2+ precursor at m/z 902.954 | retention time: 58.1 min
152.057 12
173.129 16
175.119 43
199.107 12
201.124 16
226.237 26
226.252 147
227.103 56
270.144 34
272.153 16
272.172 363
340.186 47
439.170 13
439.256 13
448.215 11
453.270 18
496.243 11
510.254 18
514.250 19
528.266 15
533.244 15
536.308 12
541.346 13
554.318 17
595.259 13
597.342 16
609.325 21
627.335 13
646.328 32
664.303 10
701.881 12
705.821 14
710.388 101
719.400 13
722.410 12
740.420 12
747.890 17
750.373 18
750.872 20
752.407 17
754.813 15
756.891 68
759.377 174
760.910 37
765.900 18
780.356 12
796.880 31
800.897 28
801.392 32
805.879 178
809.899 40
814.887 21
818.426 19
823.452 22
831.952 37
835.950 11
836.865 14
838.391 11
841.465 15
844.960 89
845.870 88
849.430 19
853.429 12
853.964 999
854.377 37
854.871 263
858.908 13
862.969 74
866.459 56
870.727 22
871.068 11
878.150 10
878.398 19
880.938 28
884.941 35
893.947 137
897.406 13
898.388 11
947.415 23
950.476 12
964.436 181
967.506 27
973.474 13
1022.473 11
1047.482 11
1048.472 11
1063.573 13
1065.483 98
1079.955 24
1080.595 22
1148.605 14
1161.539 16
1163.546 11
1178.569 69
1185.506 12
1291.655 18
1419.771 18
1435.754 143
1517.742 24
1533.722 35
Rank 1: VSTPEILTPSGQRS[+79.9663]PR, very high, 99%
PTMs: phosphorylation on S14
Elemental formula: C73H126N23O28P
Cleavages seen: 10 of 15
Residues whose order the peaks leave open: V1-S2, P4-E5, P9-S10, G11-R13
Peak assignments: 175.119 (y1), 199.107 (int(TP)), 227.103 (int(PE)), 270.144 (b3-18), 272.172 (y2), 340.186 (int(PEI)), 439.170 (y3), 453.270 (int(PEIL)), 496.243 (b5-18), 514.250 (b5), 533.244 (y9^2), 554.318 (int(PEILT)), 597.342 (y11-98^2), 609.325 (b6-18), 627.335 (b6), 646.328 (y11^2), 710.388 (y13-98^2), 722.410 (b7-18), 740.420 (b7), 750.373 (y13-18^2), 750.872 (y13-18^2 isotope), 759.377 (y13^2), 760.910 (y14-98^2), 780.356 (y6), 800.897 (y14-18^2), 801.392 (y14-17^2), 809.899 (y14^2), 823.452 (b8-18), 841.465 (b8), 853.964 (prec-98^2), 866.459 (y8-98), 893.947 (prec-18^2), 947.415 (y8-17), 964.436 (y8), 967.506 (y9-98), 1047.482 (y9-18), 1065.483 (y9), 1080.595 (y10-98), 1161.539 (y10-17), 1178.569 (y10), 1291.655 (y11), 1419.771 (y13-98), 1435.754 (b14-98), 1517.742 (y13), 1533.722 (b14)

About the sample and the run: Origin (species): Arabidopsis thaliana. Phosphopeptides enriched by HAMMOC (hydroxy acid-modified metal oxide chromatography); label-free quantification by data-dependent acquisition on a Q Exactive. Sample conditions: strain: Col-0; genotype: wild type; material: root; treatment: abscisic acid (ABA); dose: 50 µM; time: 0 min; extract: phosphopeptide enrichment (HAMMOC). enzyme=trypsin. Acquisition: HCD on Q Exactive.